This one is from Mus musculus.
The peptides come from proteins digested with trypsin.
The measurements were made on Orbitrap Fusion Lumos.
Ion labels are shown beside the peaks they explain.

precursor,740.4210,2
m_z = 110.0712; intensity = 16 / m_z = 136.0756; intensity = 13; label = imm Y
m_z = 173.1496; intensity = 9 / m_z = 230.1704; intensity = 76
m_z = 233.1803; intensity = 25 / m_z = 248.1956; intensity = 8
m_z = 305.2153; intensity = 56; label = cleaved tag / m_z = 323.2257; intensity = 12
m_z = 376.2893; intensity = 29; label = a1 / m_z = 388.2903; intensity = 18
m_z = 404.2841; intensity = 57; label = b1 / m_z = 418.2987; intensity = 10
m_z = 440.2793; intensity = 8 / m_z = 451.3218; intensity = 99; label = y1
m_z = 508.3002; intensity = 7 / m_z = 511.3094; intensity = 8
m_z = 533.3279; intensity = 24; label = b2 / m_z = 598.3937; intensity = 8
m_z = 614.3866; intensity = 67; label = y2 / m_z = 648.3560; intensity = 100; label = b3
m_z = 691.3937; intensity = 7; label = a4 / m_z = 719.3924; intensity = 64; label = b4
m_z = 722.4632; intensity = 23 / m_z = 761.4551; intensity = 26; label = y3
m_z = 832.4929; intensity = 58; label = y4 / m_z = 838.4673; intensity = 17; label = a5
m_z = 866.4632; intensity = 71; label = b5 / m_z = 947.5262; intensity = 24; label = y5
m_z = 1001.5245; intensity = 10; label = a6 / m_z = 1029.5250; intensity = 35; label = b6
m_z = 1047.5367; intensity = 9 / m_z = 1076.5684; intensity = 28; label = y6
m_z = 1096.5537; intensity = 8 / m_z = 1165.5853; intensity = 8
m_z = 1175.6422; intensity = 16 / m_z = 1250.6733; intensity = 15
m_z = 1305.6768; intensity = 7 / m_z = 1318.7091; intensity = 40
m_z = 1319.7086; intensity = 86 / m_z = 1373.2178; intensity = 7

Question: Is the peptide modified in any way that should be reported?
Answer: Yes, record a TMTpro tag on the N-terminus and a TMTpro tag on K7.

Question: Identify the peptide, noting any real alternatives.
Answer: (tmtpro)-VEDAFYK(tmtpro)
Assignment confidence: very strong, 99%

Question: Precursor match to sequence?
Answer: Theoretical m/z 740.4206; mass error +0.6 ppm.

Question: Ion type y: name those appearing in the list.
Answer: y1, y2, y3, y4, y5 and y6.

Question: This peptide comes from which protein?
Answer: Mitochondrial transcription rescue factor 1 (Mtres1, Q9CQF4), residues 159 to 165.